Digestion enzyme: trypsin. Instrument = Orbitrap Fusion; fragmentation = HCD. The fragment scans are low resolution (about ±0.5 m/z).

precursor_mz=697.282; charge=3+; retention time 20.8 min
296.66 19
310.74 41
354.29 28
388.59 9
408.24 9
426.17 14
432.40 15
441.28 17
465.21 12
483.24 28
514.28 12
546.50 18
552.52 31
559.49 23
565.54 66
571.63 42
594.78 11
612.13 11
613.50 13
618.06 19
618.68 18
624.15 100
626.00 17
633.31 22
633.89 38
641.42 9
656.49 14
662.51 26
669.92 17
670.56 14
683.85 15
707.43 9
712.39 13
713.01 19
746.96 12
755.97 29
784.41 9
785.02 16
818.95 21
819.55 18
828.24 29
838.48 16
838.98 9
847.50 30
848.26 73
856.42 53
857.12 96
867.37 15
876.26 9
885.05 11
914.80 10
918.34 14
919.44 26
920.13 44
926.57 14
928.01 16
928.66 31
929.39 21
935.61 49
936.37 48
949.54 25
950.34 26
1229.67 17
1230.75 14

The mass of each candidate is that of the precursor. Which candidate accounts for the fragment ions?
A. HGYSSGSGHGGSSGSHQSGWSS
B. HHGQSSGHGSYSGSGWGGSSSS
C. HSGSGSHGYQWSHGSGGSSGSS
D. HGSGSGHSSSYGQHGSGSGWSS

D
b and y ions that find a matching peak: 5 for A, 7 for B, 6 for C and 15 for D.

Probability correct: 99%
Interpreted peaks: {"856.42": "b19^2", "571.63": "b19^3", "310.74": "b7^2", "552.52": "b18^3", "847.50": "b19-H2O^2", "755.97": "b16^2", "828.24": "b18^2", "354.29": "b8^2", "483.24": "b6", "662.51": "b21^3", "949.54": "b20^2", "818.95": "b18-H2O^2", "441.28": "b10^2", "1229.67": "b13", "1230.75": "b13 M+1", "426.17": "b5", "712.39": "b15^2", "465.21": "b6-H2O", "746.96": "b16-H2O^2", "408.24": "b5-H2O", "784.41": "b17^2", "876.26": "y18^2", "707.43": "b8"}